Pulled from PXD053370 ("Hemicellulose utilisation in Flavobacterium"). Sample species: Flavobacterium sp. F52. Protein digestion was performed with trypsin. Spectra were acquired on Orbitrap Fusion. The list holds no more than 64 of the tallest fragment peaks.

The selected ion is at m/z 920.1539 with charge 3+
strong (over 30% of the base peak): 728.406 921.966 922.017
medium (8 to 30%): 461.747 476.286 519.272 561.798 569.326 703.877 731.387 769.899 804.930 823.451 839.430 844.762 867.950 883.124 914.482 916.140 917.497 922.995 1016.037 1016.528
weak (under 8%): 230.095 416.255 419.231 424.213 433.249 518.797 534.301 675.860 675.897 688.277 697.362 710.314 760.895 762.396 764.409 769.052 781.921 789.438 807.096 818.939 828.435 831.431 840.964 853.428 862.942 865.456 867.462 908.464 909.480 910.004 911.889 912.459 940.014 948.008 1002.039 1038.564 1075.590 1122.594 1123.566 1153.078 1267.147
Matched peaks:
y(8) 728.41
y(9) +H 865.46
y(10)++ +G 461.75
y(12) +SL 1122.59
y(12)++ 561.80
y(16)++ 703.88
y(17)++ +N 760.90
y(19)++ +NV 867.46
y(22)++ +DKV 1038.56
y(24)++ +DN 1153.08
y(26)+++ +NL 844.76
b(5) 569.33
b(16)++ 818.94
b(20)++ 1016.04
y(20)-NH3++ 908.46
b(8)-NH3 909.48
b(18)-H2O++ 910.00
parent-NH3+++ 914.48
Likeliest peptide: ILNLDNDKVNVNGGAVSLGHPLGASGAR 90%
Modified residues: none
Chemical formula: C117H196N38O39
Precursor error: -4.5 ppm
Bonds covered: 11 of 27
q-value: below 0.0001
Protein match: acetyl-CoA C-acetyltransferase (SAMN02927916_2615, A0ABY0LSV9)
Order taken from the database: N3-L4, D7-V9, N10-V11, G13-V16, S17-L18, P21-R28